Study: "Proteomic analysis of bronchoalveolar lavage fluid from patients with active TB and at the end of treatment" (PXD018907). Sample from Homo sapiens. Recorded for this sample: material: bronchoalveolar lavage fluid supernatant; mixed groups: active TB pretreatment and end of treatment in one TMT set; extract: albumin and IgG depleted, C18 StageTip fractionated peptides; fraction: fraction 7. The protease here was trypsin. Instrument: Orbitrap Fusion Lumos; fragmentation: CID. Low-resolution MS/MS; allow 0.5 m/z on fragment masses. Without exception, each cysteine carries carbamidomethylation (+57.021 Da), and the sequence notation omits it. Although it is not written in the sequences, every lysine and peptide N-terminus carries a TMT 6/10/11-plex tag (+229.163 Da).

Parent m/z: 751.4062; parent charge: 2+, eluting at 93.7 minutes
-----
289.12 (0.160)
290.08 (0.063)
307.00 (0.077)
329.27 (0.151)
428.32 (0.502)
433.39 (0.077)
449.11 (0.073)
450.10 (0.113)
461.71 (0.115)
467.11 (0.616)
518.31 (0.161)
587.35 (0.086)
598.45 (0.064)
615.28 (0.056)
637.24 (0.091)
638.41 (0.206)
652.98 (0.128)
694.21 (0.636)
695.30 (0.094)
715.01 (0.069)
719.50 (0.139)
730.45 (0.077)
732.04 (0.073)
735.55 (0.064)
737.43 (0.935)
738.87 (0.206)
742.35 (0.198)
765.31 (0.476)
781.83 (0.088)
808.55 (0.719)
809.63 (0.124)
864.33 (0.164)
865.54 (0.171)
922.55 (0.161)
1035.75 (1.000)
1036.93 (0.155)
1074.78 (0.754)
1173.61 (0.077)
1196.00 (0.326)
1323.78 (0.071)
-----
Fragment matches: 307.00 -> y2; 467.11 -> y3; 637.24 -> y5; 694.21 -> y6; 765.31 -> y7; 864.33 -> y8; 1173.61 -> y11; 329.27 -> b1; 428.32 -> b2; 638.41 -> b4; 737.43 -> b5; 808.55 -> b6; 865.54 -> b7; 922.55 -> b8; 1035.75 -> b9; 1323.78 -> b11; 289.12 -> y2-H2O; 449.11 -> y3-H2O; 450.10 -> y3-NH3; 719.50 -> b5-H2O; 742.35 -> p-H2O(2+); 695.30 -> y6+i; 809.63 -> b6+i; 1036.93 -> b9+i
Peptide call: VVPLVAGGICQC
Conf.: secure, 99%
Also possible: none
Molecular formula: C62[13C]4H113N16[15N]O18S2; Theoretical neutral mass: 1500.7995 Da; Share of listed intensity explained: 75%; Cleavages seen: 10 of 11; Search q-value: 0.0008; Protein: Pulmonary surfactant-associated protein B (SFTPB, P07988); Taxon: Homo sapiens; Observed mass: 1500.798 Da; Residues the ladder does not order: P3-L4